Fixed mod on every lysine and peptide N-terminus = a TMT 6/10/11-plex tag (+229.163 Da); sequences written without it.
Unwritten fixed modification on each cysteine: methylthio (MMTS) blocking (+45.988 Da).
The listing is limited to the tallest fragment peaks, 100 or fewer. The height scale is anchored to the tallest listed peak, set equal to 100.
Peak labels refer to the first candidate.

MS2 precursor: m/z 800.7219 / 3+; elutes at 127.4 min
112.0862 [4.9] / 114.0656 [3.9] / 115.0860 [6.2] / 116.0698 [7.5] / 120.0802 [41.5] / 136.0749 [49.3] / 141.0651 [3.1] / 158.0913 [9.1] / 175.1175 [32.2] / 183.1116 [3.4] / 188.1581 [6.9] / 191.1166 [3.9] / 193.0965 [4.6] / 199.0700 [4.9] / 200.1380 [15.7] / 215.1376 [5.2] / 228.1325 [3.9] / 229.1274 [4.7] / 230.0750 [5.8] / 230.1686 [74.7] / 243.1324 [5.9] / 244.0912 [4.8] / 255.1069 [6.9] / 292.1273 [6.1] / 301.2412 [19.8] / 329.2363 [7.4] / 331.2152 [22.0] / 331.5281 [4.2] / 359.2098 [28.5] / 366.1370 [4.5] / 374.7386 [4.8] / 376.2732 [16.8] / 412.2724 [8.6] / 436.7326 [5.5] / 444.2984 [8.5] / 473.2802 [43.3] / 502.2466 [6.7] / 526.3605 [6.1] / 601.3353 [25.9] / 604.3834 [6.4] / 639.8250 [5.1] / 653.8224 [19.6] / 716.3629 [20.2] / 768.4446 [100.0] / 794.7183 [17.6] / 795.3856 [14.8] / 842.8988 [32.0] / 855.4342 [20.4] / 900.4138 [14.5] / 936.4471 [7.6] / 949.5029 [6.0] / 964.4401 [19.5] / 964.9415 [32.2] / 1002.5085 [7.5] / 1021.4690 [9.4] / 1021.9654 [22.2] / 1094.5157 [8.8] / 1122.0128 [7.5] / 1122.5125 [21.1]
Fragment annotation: y1 +R = 175.1175; y4 +NIA = 473.2802; y8 = 936.4471; y10 +AS = 1094.5157; y16++ = 900.4138; y17++ +E = 964.9415; b1 +E = 359.2098; b3 +LE = 601.3353; b4 +D = 716.3629; b5++ +R = 436.7326; b9++ = 653.8224; b13++ = 842.8988; b15++ +QD = 964.4401; b16++ +N = 1021.4690; y1-NH3 = 158.0913; y2-NH3 = 229.1274; b5-NH3 = 855.4342; b6-NH3 = 1002.5085; a1 = 331.2152; a2 = 444.2984; precursor-H2O+++ = 794.7183; internal NI-CO = 200.1380; internal LE-CO = 215.1376; internal NI = 228.1325; internal DN = 230.0750; internal LE = 243.1324; internal QD = 244.0912; internal YQ = 292.1273; imm(R-NH3) = 112.0862; imm(F) = 120.0802; imm(Y) = 136.0749; whole tag = 230.1686; b16++ iso1 = 1021.9654
Best hit: ELEDRFASEASGYQDNIAR (very strong)
Molecular formula: C99[13C]4H159N28[15N]O37
Explained intensity: 68%
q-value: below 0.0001
Species: Rattus norvegicus
Observed mass: 2399.144 Da
Order taken from the database: F6-E9, A10-S11, G12-Y13, Q14-D15, I17-A18

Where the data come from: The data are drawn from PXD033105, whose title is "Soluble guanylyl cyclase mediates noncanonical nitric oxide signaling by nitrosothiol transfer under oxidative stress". Species listed for the study: Mus musculus and Rattus norvegicus. Cleavage enzyme: trypsin. Spectra were acquired on Q Exactive HF.